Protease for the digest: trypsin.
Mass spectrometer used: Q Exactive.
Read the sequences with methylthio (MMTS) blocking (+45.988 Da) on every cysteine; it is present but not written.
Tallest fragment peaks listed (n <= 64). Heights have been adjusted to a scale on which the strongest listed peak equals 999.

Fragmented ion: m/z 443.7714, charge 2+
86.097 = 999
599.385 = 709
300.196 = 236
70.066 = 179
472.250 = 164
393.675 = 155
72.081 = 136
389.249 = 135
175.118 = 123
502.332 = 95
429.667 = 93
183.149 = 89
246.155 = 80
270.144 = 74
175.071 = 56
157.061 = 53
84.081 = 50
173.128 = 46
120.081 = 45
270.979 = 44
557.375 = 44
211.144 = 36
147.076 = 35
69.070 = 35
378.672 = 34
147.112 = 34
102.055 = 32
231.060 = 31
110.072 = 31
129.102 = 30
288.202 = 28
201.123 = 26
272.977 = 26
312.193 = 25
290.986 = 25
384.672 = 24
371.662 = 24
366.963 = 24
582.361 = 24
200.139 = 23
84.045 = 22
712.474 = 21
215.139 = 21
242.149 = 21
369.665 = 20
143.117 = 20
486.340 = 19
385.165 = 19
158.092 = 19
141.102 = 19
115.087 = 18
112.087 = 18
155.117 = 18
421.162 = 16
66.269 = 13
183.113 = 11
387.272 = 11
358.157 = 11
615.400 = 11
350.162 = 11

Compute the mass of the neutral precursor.
Taking the proton mass 1.00728 off the m/z and then multiplying by 2 gives 885.528 Da.

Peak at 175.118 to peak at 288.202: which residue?
They sit 113.084 apart, and that matches leucine or isoleucine (L/I) (residue mass 113.084).

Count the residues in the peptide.
It has 8 residues.

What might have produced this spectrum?
  SSIPITIR: 99%

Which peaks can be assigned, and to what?
70.066 immonium P
86.097 immonium L/I
112.087 immonium R-NH3
147.076 a2
157.061 b2-H2O
158.092 y1-NH3
173.128 internal-SI-CO
175.071 b2
175.118 y1
183.113 internal-SI-H2O
183.149 internal-IP-CO
201.123 internal-SI
211.144 internal-IP
215.139 internal-IT
270.144 b3-H2O
288.202 y2
300.196 y5++
312.193 internal-PIT
389.249 y3
502.332 y4
582.361 y5-NH3
599.385 y5
712.474 y6

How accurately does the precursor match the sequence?
Theory gives m/z 443.7715; the error is then -0.1 ppm.

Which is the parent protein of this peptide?
Minichromosome maintenance protein 5 (MCM5, P29496), residues 644 to 651.

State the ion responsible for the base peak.
mz=86.097; ion=immonium L/I; description=the immonium ion of leucine or isoleucine

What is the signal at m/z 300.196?
The peak at m/z 300.196 is the ion y5++, which here means the last 5 residues (PITIR), charge 2+.